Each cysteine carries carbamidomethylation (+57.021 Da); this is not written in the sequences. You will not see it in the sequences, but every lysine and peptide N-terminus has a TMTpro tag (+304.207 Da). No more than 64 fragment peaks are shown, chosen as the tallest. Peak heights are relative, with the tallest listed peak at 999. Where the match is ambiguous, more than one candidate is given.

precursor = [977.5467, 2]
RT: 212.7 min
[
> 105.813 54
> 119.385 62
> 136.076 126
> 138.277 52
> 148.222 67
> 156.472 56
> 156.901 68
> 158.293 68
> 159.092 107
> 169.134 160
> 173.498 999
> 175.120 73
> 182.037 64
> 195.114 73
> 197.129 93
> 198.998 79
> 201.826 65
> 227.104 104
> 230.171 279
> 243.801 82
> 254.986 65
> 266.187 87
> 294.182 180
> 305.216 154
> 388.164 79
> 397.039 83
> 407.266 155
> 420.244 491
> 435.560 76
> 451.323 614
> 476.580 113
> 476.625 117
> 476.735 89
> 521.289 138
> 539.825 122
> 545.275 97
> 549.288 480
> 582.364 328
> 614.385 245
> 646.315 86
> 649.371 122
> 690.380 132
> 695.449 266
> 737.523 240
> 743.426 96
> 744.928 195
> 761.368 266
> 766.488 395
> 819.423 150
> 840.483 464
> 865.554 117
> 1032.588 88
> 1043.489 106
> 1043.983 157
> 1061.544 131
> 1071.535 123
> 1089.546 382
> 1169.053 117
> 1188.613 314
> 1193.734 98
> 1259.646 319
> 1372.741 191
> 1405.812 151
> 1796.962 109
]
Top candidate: DEPDTNLVALMK
Confidence: secure
Modifications: only the fixed ones; Cleavages seen: 8 of 11; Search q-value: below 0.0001; Organism: Mus musculus; Observed mass: 1953.079 Da
Fragment assignments:
451.323 y1+
420.244 b1+
549.288 b2+
766.488 y4+
1089.546 b7+
582.364 y2+
1259.646 b9+
1188.613 b8+
761.368 b4+
695.449 y3+
1372.741 b10+
305.216 intact tag
1405.812 y10+
521.289 a2+
1061.544 a7+
1071.535 b7-H2O+
865.554 y5+
227.104 int. EP
1193.734 y8+

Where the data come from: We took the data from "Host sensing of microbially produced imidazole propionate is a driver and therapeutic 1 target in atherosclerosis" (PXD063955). The analysed material came from Mus musculus. Enzymatic digestion was performed using trypsin. The instrument in this experiment was Orbitrap Fusion; ions were fragmented by HCD.